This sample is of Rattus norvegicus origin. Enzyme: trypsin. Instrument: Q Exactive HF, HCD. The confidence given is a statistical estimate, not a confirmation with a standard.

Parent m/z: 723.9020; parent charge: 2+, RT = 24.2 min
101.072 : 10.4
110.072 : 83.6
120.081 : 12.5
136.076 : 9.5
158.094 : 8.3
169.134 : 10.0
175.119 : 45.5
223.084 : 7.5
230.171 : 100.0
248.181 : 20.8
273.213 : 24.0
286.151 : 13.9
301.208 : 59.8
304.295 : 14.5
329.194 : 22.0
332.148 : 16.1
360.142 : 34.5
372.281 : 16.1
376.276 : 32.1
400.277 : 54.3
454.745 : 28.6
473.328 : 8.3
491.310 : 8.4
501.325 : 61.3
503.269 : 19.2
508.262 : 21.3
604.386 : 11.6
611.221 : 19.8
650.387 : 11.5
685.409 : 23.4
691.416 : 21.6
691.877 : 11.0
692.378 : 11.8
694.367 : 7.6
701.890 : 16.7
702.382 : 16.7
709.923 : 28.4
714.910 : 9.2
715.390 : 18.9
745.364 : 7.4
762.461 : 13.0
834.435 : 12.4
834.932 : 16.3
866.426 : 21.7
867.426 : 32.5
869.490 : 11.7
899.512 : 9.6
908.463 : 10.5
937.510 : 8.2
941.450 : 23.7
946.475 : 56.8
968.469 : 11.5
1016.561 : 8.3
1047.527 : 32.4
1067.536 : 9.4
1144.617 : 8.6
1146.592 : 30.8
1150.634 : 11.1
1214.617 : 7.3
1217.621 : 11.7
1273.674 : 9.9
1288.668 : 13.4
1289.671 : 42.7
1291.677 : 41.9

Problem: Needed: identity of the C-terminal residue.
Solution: R = arginine.

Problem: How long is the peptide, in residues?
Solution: Residues: 11.

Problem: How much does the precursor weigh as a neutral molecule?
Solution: By the relation M = (m/z − 1.00728) × 2, M is 1445.789 Da.

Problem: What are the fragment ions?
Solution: 175.119 y1+ +R | 946.475 y8+ | 1047.527 y9+ +T | 1146.592 y10+ +V | 301.208 b1+ +[TMT6plex]-A | 400.277 b2+ +V | 501.325 b3+ +T | 685.409 b5+ +PS | 869.490 b7+ +PS | 1016.561 b8+ +F | 1144.617 b9+ +Q | 158.094 y1-NH3+ | 286.151 y2-NH3+ | 745.364 y6-NH3+ | 273.213 a1+ | 372.281 a2+ | 473.328 a3+ | 715.390 precursor-NH3++ | 101.072 imm Q | 120.081 imm F | 230.171 intact tag

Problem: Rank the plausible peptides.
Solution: [TMT6plex]-AVTPSPSFQQR 0.99

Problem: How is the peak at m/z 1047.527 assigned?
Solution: The peak at m/z 1047.527 is y9+: the last 9 residues (TPSPSFQQR), charge 1+.

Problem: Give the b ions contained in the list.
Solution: b1, b2, b3, b5, b7, b8 and b9.

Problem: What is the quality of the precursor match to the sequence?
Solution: Theoretical m/z = 723.8988, thus error = +4.5 ppm.

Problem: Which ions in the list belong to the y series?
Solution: y1, y8, y9 and y10.